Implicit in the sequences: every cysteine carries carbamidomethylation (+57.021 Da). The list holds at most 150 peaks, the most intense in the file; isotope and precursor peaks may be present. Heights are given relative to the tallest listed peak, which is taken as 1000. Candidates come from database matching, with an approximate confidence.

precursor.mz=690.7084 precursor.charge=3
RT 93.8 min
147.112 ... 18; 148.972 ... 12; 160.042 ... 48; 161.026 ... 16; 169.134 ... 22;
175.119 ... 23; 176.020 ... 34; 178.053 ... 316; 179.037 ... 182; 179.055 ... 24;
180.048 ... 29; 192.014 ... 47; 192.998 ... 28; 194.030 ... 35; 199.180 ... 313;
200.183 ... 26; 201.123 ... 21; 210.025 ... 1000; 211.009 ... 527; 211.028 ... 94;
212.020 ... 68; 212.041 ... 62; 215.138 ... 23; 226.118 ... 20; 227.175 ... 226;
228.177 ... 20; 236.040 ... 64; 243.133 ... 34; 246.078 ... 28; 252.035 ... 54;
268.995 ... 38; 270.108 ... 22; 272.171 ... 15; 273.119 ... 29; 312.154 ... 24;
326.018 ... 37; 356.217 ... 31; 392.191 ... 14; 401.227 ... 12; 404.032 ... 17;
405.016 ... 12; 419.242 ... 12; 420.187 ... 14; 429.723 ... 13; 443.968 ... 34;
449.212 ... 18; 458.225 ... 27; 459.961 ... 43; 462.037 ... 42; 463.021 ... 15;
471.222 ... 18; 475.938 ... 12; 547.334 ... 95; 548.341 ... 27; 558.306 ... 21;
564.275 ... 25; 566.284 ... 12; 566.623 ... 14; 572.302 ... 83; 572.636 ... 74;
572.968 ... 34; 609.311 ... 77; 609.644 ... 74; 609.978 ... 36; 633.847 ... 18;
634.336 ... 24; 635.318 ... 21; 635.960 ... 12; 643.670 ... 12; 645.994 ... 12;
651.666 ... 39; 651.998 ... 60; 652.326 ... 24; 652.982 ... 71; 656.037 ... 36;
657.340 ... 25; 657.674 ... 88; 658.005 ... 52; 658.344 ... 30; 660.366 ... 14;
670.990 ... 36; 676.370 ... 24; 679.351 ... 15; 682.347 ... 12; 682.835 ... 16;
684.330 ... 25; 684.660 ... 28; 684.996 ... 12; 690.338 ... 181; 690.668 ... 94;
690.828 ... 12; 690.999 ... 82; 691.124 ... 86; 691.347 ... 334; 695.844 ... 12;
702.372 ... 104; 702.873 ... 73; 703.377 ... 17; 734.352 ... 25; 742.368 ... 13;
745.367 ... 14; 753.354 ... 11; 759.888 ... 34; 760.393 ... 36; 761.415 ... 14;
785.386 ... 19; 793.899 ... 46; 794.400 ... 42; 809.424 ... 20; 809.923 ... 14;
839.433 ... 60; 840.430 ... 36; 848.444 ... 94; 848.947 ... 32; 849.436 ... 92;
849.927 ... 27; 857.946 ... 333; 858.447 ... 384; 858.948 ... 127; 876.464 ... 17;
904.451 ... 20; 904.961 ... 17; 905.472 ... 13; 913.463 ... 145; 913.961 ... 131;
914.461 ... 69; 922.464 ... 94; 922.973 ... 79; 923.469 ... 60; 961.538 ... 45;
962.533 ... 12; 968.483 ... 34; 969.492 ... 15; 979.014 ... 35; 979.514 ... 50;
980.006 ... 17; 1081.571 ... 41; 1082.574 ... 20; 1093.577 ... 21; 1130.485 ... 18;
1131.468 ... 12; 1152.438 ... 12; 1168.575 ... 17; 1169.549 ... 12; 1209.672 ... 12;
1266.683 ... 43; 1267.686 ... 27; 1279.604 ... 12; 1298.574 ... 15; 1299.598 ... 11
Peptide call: LLEPVDHGKIEYEPFRK, confident, 99%
PTMs: none
Molecular formula: C96H148N24O27
Calculated mass: 2069.0946 Da
Error: +4.2 ppm
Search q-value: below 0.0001
Measured neutral mass: 2069.103 Da
Order not fixed by the main ion series: P14-R16
Ions assigned:
y_1: 147.11
y_4: 547.33
y_5: 676.37
y_6: 839.43
y_7: 968.48
y_8: 1081.57
y_9: 1209.67
y_10: 1266.68
y_10^2: 633.85
y_11^2: 702.37
y_12^2: 759.89
y_13^2: 809.42
y_14^2: 857.95
y_14^3: 572.30
y_15^2: 922.46
y_16^2: 979.01
b_2: 227.18
b_3: 356.22
y_14-17^2: 849.44
y_15-18^2: 913.46
a_2: 199.18
int. PVD: 312.15
int. PFR: 401.23
int. PVDH: 449.21
a_2 iso1: 200.18
b_2 iso1: 228.18
y_4 iso1: 548.34
y_14^3 iso1: 572.64
y_14^3 iso2: 572.97
y_11^2 iso1: 702.87
y_11^2 iso2: 703.38
y_12^2 iso1: 760.39
y_13^2 iso1: 809.92
y_6 iso1: 840.43
y_14^2 iso1: 858.45
y_14^2 iso2: 858.95
y_15-18^2 iso1: 913.96
y_15-18^2 iso2: 914.46
y_15^2 iso1: 922.97
y_15^2 iso2: 923.47
y_7 iso1: 969.49
y_16^2 iso1: 979.51
y_8 iso1: 1082.57
y_10 iso1: 1267.69

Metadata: Organisms in this study: Homo sapiens and Mus musculus. The sample was digested using trypsin. Recorded on Q Exactive.